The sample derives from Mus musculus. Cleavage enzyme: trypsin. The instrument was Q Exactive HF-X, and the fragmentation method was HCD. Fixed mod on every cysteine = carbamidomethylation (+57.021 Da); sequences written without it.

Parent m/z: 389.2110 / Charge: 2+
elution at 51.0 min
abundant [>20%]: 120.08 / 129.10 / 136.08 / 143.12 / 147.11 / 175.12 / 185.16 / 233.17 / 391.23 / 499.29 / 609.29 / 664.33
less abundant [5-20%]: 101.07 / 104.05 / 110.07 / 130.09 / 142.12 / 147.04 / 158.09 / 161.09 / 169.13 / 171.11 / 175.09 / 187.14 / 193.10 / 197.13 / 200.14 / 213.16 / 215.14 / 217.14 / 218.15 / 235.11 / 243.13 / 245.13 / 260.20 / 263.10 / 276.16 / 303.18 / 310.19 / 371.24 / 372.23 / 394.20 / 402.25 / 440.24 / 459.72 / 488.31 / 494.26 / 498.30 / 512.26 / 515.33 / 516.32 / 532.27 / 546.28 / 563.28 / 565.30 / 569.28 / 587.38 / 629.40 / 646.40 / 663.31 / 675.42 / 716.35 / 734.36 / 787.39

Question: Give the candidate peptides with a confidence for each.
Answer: ITGDPFK, 98%

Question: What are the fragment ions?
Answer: 120.08 = imm. F, 129.10 = y(1)-H2O, 130.09 = y(1)-NH3, 147.11 = y(1), 187.14 = a(2), 197.13 = b(2)-H2O, 215.14 = b(2), 391.23 = y(3), 563.28 = y(5), 664.33 = y(6)

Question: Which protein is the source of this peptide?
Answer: Far upstream element (FUSE) binding protein 3 (Fubp3, Q3TIX6), residues 214 to 220.